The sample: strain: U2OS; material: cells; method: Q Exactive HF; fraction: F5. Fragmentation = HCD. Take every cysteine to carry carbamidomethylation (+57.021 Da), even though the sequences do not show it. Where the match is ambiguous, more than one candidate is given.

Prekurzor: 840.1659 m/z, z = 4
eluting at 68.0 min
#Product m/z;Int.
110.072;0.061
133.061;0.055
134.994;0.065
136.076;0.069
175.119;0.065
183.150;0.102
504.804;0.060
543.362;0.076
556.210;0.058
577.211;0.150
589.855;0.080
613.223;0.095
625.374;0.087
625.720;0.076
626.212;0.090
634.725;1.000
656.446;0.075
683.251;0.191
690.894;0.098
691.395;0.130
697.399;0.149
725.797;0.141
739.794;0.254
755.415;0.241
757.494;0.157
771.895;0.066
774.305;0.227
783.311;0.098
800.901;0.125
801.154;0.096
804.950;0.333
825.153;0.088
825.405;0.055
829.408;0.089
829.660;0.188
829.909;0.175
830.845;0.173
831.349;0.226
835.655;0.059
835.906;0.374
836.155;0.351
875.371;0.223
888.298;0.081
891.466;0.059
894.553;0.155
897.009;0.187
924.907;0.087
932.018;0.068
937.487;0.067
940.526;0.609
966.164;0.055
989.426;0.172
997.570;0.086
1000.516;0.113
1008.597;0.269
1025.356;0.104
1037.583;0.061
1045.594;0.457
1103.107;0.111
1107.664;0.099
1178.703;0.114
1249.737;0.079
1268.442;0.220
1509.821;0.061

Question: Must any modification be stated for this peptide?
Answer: Yes, this peptide has carbamylation on the N-terminus.

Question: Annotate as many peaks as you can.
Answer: 175.119 (y1) | 543.362 (y5) | 656.446 (y6) | 757.494 (y7) | 894.553 (y8) | 1008.597 (y9) | 504.804 (y9^2+) | 1107.664 (y10) | 1178.703 (y11) | 589.855 (y11^2+) | 1249.737 (y12) | 625.374 (y12^2+) | 690.894 (y13^2+) | 1509.821 (y14) | 755.415 (y14^2+) | 804.950 (y15^2+) | 897.009 (y17^2+) | 940.526 (y18^2+) | 1045.594 (y20^2+) | 697.399 (y20^3+) | 1103.107 (y21^2+) | 891.466 (y25^3+) | 966.164 (y27^3+) | 771.895 (y29^4+) | 888.298 (b8) | 1025.356 (b9) | 577.211 (b10^2+) | 1268.442 (b11) | 634.725 (b11^2+) | 683.251 (b12^2+) | 739.794 (b13^2+) | 783.311 (b14^2+) | 875.371 (b16^2+) | 924.907 (b17^2+) | 989.426 (b18^2+) | 932.018 (y18-NH3^2+) | 625.720 (b11-H2O^2+) | 626.212 (b11-NH3^2+) | 774.305 (b14-H2O^2+) | 830.845 (b15-H2O^2+) | 835.655 (precursor-H2O^4+) | 835.906 (precursor-NH3^4+) | 110.072 (imm H) | 691.395 (y13^2+ isotope) | 831.349 (b15-H2O^2+ isotope) | 836.155 (precursor-NH3^4+ isotope)

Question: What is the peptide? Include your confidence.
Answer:
1. [Carbamyl]-DDSTSHSDHQDPISLAVEMAAVNHTILALAR | very likely